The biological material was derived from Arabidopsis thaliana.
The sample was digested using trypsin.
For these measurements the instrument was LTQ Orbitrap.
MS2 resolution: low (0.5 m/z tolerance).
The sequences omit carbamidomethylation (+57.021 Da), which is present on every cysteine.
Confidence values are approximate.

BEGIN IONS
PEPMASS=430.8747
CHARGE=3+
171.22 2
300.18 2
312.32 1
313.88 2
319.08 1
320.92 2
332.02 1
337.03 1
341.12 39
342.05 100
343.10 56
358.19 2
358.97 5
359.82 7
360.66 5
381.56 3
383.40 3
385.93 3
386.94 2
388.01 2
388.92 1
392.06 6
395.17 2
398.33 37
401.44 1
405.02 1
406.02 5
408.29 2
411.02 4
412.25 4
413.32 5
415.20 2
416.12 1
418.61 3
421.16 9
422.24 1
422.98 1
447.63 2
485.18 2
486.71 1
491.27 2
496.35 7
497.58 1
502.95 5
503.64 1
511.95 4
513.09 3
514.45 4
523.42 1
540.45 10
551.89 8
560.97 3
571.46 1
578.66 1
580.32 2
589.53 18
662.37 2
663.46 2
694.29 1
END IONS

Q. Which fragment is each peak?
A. 560.97: y10 2+ | 589.53: y11 2+ +G | 511.95: y10-H3PO4 2+ | 540.45: y11-H3PO4 2+

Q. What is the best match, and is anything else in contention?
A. LGEGAAES(+79.97)LHVK (confidence 99%)